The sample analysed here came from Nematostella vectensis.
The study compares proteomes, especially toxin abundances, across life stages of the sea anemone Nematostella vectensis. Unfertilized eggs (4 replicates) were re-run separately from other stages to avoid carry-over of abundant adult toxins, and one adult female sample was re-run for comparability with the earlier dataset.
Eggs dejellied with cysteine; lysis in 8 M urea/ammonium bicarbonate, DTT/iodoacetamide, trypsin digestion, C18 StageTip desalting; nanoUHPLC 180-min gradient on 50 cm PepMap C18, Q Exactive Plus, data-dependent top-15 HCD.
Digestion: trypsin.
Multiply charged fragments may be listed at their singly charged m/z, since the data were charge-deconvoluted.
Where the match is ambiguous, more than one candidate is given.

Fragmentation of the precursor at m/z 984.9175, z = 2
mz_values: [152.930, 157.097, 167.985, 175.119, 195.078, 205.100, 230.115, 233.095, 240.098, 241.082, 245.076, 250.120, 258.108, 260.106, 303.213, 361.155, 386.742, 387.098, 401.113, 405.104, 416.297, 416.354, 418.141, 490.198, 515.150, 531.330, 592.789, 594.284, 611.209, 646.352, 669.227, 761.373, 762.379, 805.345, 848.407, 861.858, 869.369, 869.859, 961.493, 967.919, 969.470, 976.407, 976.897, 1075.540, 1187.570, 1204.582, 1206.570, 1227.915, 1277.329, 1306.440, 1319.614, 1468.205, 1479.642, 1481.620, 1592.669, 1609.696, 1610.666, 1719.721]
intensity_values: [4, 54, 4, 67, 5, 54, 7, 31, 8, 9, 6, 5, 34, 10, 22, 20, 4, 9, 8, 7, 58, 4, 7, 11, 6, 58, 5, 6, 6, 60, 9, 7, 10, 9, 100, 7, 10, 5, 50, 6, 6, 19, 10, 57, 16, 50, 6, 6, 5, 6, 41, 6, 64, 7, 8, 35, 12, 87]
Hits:
#1 TMQEC[Carbamidomethyl]DENLSDDDLKR, 0.99
PTMs: carbamidomethylation on C5; Elemental formula: C76H125N23O34S2; Monoisotopic mass: 1967.8201 Da; Matched intensity: 77%; Cleavages seen: 14 of 15; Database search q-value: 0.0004; Stretches of unproven order: T1-M2
Peaks accounted for:
* 175.119 = y1 +R
* 303.213 = y2 +K
* 416.297 = y3 +L
* 531.330 = y4 +D
* 646.352 = y5 +D
* 761.373 = y6 +D
* 848.407 = y7 +S
* 961.493 = y8 +L
* 1075.540 = y9 +N
* 1204.582 = y10 +E
* 1319.614 = y11 +D
* 1479.642 = y12 +C[Carbamidomethyl]
* 233.095 = b2 +TM
* 361.155 = b3 +Q
* 490.198 = b4 +E
* 1187.570 = y10-NH3
* 594.284 = y10-NH3^2+
* 1719.721 = y14-NH3
* 1306.440 = b11-NH3
* 205.100 = a2
* 976.407 = prec-NH3^2+
* 230.115 = QE-CO internal
* 240.098 = QE-H2O internal
* 245.076 = DE internal
* 258.108 = QE internal
* 260.106 = MQ internal
* 418.141 = QEC[Carbamidomethyl] internal